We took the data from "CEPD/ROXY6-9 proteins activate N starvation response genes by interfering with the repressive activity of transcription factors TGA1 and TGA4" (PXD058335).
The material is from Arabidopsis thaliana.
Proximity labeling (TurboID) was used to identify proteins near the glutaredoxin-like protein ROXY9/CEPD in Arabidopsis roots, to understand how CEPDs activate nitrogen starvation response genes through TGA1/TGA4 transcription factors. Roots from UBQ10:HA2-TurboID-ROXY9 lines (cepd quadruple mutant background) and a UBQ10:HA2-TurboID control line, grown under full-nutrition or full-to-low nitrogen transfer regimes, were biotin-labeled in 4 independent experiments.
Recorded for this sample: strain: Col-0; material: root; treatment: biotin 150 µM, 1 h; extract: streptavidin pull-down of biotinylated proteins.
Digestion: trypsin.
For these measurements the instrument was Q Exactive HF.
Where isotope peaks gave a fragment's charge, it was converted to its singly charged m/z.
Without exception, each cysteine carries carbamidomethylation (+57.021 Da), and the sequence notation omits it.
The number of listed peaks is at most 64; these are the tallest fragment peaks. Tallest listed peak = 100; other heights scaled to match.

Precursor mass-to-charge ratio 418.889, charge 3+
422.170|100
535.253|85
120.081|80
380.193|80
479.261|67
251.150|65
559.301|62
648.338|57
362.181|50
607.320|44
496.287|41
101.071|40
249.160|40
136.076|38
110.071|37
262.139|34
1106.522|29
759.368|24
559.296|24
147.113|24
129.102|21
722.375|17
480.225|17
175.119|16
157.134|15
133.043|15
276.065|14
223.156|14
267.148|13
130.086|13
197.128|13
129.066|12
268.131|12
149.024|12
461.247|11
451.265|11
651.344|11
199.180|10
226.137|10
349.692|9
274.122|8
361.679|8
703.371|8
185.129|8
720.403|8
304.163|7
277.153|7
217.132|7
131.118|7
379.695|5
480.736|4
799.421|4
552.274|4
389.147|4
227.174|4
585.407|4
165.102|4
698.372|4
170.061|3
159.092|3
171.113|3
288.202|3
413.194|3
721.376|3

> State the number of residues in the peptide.
The peptide is 10 residues long.

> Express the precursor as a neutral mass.
Result 1253.645 Da; calc: (m/z − 1.00728) × 3.

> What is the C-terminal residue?
The residue is lysine (K).

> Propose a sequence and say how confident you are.
HLEVQLLCDK
P(correct): 0.99
Not ruled out: none found

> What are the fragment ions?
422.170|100 y3
535.253|85 y4
120.081|80 n/a
380.193|80 b3
479.261|67 b4
251.150|65 b2
559.301|62 y9^2
648.338|57 y5
362.181|50 b3-H2O
607.320|44 b5
496.287|41 n/a
101.071|40 imm Q
249.160|40 n/a
136.076|38 n/a
110.071|37 imm H
262.139|34 y2
1106.522|29 n/a
759.368|24 y6-NH3
559.296|24 n/a
147.113|24 y1
129.102|21 y1-H2O
722.375|17 n/a
480.225|17 n/a
175.119|16 n/a
157.134|15 n/a
133.043|15 imm C(cam)
276.065|14 int. CD
223.156|14 a2
267.148|13 n/a
130.086|13 y1-NH3
197.128|13 n/a
129.066|12 n/a
268.131|12 y4^2
149.024|12 n/a
461.247|11 b4-H2O
451.265|11 a4
651.344|11 n/a
199.180|10 int. LL-CO
226.137|10 n/a
349.692|9 n/a
274.122|8 int. LC
361.679|8 n/a
703.371|8 b6-NH3
185.129|8 n/a
720.403|8 b6
304.163|7 b5^2
277.153|7 n/a
217.132|7 n/a
131.118|7 n/a
379.695|5 y6-H2O^2
480.736|4 n/a
799.421|4 n/a
552.274|4 n/a
389.147|4 int. LCD
227.174|4 int. LL
585.407|4 n/a
165.102|4 n/a
698.372|4 n/a
170.061|3 n/a
159.092|3 n/a
171.113|3 n/a
288.202|3 n/a
413.194|3 n/a
721.376|3 n/a

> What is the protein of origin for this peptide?
Acetyl-CoA carboxylase 1 (ACC1, Q38970), residues 271 to 280 (not unique: other genes encoding it, 3).

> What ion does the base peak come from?
m/z 422.170 is assigned as y3, that is, the last 3 residues (CDK), charge 1+.

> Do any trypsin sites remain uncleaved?
There are none.

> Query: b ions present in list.
b2, b3, b4, b5 and b6.